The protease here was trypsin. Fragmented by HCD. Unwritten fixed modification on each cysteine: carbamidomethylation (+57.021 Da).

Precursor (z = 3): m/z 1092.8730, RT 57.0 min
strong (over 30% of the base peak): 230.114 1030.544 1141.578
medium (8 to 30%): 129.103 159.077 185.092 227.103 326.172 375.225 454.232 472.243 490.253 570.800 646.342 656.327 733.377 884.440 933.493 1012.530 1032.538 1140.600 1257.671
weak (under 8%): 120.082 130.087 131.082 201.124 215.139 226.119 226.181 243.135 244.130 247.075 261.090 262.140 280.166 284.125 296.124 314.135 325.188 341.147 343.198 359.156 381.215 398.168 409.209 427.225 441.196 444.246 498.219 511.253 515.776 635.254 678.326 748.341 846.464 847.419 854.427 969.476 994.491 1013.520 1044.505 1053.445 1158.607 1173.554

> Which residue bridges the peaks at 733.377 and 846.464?
The residue mass of leucine or isoleucine (L/I) is 113.084, which matches the gap of 113.087.

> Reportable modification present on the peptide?
No reportable modification.

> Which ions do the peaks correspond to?
ion	m/z
y10	1030.544
y11-NH3	1141.578
b3	230.114
y7	733.377
b2	159.077
y4	490.253
y6	646.342
y12	1257.671
y11-H2O^2	570.800
y3	375.225
internal PE	227.103
y1-H2O	129.103
y9	933.493
b5-H2O	454.232
internal PS	185.092
b5	472.243
y10-H2O	1012.530
y11-H2O	1140.600
internal PEV	326.172
b4	343.198
internal LE	243.135
immonium F	120.082
b9	854.427
internal SGVD	359.156
y2	262.140
b6-H2O	511.253
a2	131.082
y2-H2O	244.130
a5	444.246
internal SI	201.124
y11	1158.607
internal ME	261.090
y10-NH3	1013.520
internal PEVD	441.196
y18-NH3^2	994.491
internal EGP	284.125
y1-NH3	130.087
y8	846.464
internal PEVDG	498.219
internal LE-CO	215.139
b4-H2O	325.188
internal QP	226.119
y10^2	515.776
internal DM	247.075
b12	1173.554

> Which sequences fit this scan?
TGALEGPEVDGFVKDMMELVQPSISGVDLDK
Certainty: 99%

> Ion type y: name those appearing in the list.
y2, y3, y4, y6, y7, y8, y9, y10, y11 and y12.